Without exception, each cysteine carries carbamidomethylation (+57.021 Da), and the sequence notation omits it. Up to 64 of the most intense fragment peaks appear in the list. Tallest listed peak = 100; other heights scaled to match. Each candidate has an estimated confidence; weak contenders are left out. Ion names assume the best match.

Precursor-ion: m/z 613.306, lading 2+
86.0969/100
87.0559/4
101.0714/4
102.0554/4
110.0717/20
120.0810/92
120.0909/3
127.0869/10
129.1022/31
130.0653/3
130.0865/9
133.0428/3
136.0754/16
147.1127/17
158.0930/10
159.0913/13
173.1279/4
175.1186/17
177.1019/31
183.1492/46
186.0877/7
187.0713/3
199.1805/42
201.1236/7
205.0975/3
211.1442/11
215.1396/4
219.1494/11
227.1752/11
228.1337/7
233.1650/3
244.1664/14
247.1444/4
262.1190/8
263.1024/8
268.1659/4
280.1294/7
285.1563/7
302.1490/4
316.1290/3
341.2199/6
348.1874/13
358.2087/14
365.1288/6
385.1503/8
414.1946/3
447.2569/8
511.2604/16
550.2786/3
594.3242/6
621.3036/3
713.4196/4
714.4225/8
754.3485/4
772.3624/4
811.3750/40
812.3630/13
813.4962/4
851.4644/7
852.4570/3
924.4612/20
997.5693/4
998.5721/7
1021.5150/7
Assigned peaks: 86.10 -> immonium L/I | 120.08 -> immonium F | 183.15 -> internal-PL-CO | 811.38 -> y7 | 129.10 -> y1-H2O | 177.10 -> a2 | 924.46 -> y8 | 147.11 -> y1 | 511.26 -> y9(2+) | 348.19 -> y3 | 211.14 -> internal-PL | 219.15 -> internal-FV-CO | 130.09 -> y1-NH3 | 447.26 -> y4 | 1021.52 -> y9 | 365.13 -> internal-GCF | 594.32 -> y5 | 268.17 -> internal-PLG | 754.35 -> y6 | 87.06 -> immonium N | 302.15 -> b3 | 247.14 -> internal-FV | 133.04 -> immonium C(cam) | 205.10 -> b2
Assignment: GFPLGCFVNSK (99%)
Modifications: only the fixed ones; Molecular formula: C56H84N14O15S; Calculated monoisotopic mass: 1224.5961 Da; Matched intensity: 60%; Bond coverage: 8 of 10; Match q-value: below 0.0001; Order not shown by the fragments: G1-F2, N9-S10

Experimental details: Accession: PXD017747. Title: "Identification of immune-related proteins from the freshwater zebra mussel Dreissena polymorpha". This one is from Dreissena polymorpha. Proteins were proteolysed with trypsin. Acquisition was done on Q Exactive HF.